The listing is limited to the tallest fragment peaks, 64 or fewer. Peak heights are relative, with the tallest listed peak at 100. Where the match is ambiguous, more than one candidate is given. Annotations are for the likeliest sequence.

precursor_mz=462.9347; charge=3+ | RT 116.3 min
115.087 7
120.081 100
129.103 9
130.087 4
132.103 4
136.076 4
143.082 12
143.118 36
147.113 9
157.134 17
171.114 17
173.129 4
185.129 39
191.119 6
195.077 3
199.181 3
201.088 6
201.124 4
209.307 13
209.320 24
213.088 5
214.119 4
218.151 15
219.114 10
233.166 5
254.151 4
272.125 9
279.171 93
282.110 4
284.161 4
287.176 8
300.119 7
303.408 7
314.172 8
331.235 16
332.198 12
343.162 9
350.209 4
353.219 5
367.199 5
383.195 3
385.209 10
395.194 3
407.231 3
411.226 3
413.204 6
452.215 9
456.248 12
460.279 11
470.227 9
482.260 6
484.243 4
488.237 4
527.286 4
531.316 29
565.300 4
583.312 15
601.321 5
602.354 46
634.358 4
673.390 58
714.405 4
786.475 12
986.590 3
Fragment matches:
147.11 y_1
218.15 y_2
331.24 y_3
460.28 y_4
531.32 y_5
602.35 y_6
673.39 y_7
786.48 y_8
986.59 y_10
171.11 b_2
488.24 b_5
601.32 b_6
714.41 b_7
129.10 y_1-H2O
130.09 y_1-NH3
201.12 y_2-NH3
383.20 b_4-H2O
470.23 b_5-H2O
583.31 b_6-H2O
143.12 a_2
214.12 internal AAA
272.13 internal AAE
314.17 internal AEL
343.16 internal AAAE
385.21 internal AAEL
Rank 1: AVETSLLAAAELAK [0.99]
Modified residues: none | Error: +4.1 ppm | Cleavages seen: 11 of 13 | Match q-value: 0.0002 | Residues the ladder does not order: A1-V2, E3-T4

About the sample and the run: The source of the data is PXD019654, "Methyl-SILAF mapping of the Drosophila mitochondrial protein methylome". The analysed material came from Drosophila melanogaster. The study maps mitochondrial protein methylation in Drosophila larvae using stable isotope labelling of amino acids in flies (methyl-SILAF) on holidic food. These runs appear to test whether folate species contribute methyl groups to proteins: larvae were fed heavy-labelled serine and total lysates were compared with a background run. Digestion protease: trypsin. Fragmentation method: HCD.